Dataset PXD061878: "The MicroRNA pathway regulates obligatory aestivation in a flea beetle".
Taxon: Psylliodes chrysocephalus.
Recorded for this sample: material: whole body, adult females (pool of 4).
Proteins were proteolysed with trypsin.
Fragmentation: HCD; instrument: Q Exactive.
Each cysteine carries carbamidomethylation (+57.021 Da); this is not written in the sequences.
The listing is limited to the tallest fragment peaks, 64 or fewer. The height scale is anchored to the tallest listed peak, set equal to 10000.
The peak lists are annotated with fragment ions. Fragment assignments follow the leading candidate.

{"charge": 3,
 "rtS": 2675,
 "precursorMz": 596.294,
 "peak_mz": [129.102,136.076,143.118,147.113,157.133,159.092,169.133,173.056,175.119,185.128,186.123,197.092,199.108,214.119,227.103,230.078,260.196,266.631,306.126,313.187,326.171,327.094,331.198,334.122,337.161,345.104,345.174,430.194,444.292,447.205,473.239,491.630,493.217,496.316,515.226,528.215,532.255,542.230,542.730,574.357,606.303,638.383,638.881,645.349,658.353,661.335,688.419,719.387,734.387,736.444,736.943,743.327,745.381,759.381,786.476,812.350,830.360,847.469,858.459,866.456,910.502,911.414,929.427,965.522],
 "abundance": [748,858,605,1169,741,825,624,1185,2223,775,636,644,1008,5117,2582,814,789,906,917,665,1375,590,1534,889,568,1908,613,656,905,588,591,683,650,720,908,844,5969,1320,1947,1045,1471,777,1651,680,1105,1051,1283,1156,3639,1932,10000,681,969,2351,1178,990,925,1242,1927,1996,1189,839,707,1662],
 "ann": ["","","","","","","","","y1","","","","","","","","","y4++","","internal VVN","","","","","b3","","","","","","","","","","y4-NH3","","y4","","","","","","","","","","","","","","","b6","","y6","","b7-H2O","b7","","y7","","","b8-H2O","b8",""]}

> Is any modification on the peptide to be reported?
None.

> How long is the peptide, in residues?
Its length is 15 residues.

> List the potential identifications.
  AQHFCVSVVNIPMER: 0.99

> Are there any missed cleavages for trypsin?
Missed cleavages: none.

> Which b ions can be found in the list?
b3, b6, b7 and b8.